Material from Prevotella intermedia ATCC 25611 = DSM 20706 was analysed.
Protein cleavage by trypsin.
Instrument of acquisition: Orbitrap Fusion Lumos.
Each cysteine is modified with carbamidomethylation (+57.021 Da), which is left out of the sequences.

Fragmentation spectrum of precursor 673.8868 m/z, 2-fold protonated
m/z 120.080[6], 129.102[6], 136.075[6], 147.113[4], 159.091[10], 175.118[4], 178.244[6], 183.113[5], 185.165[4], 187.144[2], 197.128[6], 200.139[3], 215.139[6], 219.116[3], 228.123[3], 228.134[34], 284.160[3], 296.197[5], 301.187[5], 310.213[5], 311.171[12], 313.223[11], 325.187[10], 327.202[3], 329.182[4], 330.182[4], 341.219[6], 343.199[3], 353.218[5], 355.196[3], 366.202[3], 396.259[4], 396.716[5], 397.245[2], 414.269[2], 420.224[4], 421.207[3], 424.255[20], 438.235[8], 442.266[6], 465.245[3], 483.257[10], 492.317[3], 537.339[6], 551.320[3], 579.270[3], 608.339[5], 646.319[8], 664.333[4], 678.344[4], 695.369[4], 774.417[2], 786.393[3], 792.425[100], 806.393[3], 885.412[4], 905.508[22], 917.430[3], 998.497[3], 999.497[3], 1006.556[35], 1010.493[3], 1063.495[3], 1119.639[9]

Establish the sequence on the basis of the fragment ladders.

The 2+ precursor at m/z 673.8868 corresponds to a neutral mass of 1345.759 Da.

The y series is read from the C-terminus and starts from water plus a proton (19.018):
y1 147.113: +128.095 = K
y3 438.235: +291.122 = a gap consistent with Q + Y
y4 551.320: +113.085 = L/I
y5 608.339: +57.019 = G
y6 695.369: +87.030 = S
y7 792.425: +97.056 = P
y8 905.508: +113.083 = L/I
y9 1006.556: +101.048 = T
y10 1119.639: +113.083 = L/I
Remainder from the last y ion to MH+: 227.13 = a gap consistent with A + R, or L/I + N, or Q + V

b series from the N-terminal end, starting value H+ (1.007):
b ion 228.134: +227.127 = a gap consistent with A + R, or L/I + N, or Q + V
b ion 341.219: +113.085 = L/I
b ion 442.266: +101.047 = T

These singly charged ions give only part of the sequence: (227.127 Da)LTLPSGL(291.122 Da)K. Any L could be I.

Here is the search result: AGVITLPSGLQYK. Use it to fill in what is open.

227.127 Da is AGV, whose residues add up to 227.127.
291.122 Da is QY, whose residues add up to 291.122.
The peptide's calculated mass is 1345.761 Da.

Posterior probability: 99%
Peaks accounted for:
129.102  y1-H2O+
136.075  immonium Y
147.113  y1+
187.144  IT-CO internal
197.128  IT-H2O internal
200.139  a3+
215.139  IT internal
228.134  b3+
313.223  a4+
341.219  b4+
355.196  LPSG internal
396.716  y7++
414.269  a5+
420.224  y3-H2O+
421.207  y3-NH3+
424.255  b5-H2O+
438.235  y3+
442.266  b5+
483.257  PSGLQ internal
537.339  b6-H2O+
551.320  y4+
608.339  y5+
646.319  PSGLQY internal
678.344  y6-NH3+
695.369  y6+
774.417  y7-H2O+
792.425  y7+
905.508  y8+
1006.556  y9+
1119.639  y10+